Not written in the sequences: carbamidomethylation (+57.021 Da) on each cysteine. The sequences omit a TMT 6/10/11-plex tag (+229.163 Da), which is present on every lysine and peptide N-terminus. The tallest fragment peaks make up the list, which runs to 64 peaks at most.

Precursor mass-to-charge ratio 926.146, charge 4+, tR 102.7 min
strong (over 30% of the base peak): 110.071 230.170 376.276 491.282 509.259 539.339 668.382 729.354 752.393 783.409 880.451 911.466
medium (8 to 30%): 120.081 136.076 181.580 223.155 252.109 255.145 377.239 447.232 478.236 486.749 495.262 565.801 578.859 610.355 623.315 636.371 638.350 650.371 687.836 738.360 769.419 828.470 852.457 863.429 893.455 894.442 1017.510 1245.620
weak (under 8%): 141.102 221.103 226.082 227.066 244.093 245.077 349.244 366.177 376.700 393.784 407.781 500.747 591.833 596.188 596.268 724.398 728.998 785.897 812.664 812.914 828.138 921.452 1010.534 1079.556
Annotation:
y1 +K 376.276
y2 +Y 539.339
y3 +E 668.382
y4 +D 783.409
y5 +Q 911.466
y6 +V 1010.534
b1 +F 377.239
b2 +N 491.282
b3 +F 638.350
b4 +N 752.393
b5 +Q 880.451
b6 +H 1017.510
b6(2+) 509.259
b7(2+) +I 565.801
b8 +D 1245.620
b8(2+) 623.315
b9(2+) +E 687.836
y3-H2O 650.371
y5-H2O 893.455
y5-NH3 894.442
y5-H2O(2+) 447.232
y7-H3PO4 1079.556
b5-NH3 863.429
b6-NH3(2+) 500.747
b10-H3PO4(2+) 729.354
b11-H3PO4(2+) 785.897
a1 349.244
a3 610.355
a4 724.398
a5 852.457
EN-H2O internal 226.082
DE-H2O internal 227.066
EN internal 244.093
DE internal 245.077
HN internal 252.109
HID internal 366.177
H immonium 110.071
F immonium 120.081
Y immonium 136.076
tag ion 230.170
Best match: FNFNQHIDET[Phospho]IHNSCDENS[Phospho]VQDEYK (confidence 0.45); or FNFNQHIDETIHNS[Phospho]CDENS[Phospho]VQDEYK (confidence 0.35); or FNFNQHIDET[Phospho]IHNS[Phospho]CDENSVQDEYK (confidence 0.20)
Observed mass: 3700.555 Da

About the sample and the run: The sample was sourced from Plasmodium falciparum 3D7. Sample details: strain: 3D7 DiCre PP7-HA:loxP; material: schizonts (saponin-lysed parasite pellet); medium: RPMI 1640 with Albumax II in human erythrocytes; extract: SMOAC phosphopeptide enrichment, basic reversed-phase fractionation; tmt channels: vehicle (DMSO) vs rapamycin-induced PP7 disruption, 5 each; fraction: fraction 4. Proteolytic enzyme: trypsin. Recorded with HCD fragmentation (instrument: Orbitrap Eclipse).